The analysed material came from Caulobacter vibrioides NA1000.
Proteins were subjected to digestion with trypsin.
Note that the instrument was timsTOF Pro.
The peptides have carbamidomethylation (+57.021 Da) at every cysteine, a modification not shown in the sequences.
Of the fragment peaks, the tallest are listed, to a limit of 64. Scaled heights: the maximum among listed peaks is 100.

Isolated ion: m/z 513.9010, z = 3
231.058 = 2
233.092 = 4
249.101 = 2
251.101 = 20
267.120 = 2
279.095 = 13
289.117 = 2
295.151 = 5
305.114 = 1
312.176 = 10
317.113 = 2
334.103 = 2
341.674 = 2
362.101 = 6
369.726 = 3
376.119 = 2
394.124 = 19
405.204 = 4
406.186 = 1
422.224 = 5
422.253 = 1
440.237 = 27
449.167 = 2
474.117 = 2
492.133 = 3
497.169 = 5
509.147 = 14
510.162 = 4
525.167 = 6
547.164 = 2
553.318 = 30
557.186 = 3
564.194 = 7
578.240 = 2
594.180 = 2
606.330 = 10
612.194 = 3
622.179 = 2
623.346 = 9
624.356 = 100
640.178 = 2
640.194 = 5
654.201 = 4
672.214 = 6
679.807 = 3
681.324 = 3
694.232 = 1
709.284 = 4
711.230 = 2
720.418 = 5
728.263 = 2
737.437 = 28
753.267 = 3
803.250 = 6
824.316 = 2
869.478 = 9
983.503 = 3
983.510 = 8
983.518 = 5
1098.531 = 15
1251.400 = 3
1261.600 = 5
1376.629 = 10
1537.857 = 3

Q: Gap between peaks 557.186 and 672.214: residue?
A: Subtraction gives 115.028, which matches the residue mass of aspartate (D) (115.027).

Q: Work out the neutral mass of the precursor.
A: It comes to 1538.681 Da, via (m/z − 1.00728) × 3.

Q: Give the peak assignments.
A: 312.176 y2 +HR | 440.237 y3 +Q | 553.318 y4 +L | 624.356 y5 +A | 737.437 y6 +I | 983.510 y8 +DM | 1098.531 y9 +D | 1261.600 y10 +Y | 1376.629 y11 +D | 279.095 b2 +YD | 557.186 b4 +YD | 672.214 b5 +D | 803.250 b6 +M | 295.151 y2-NH3 | 422.224 y3-H2O | 720.418 y6-NH3 | 679.807 y11-H2O++ | 654.201 b5-H2O | 251.101 a2 | 362.101 DDM internal | 394.124 DYD internal | 509.147 DYDD internal | 525.167 YDDM internal

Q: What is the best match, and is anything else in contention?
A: YDYDDMIALQHR
Probability correct: 99%

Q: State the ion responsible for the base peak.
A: The peak at m/z 624.356 is assigned to y5, which represents the last 5 residues (ALQHR), charge 1+.

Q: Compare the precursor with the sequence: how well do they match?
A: Compared with the calculated m/z (513.9014), the error amounts to -0.8 ppm.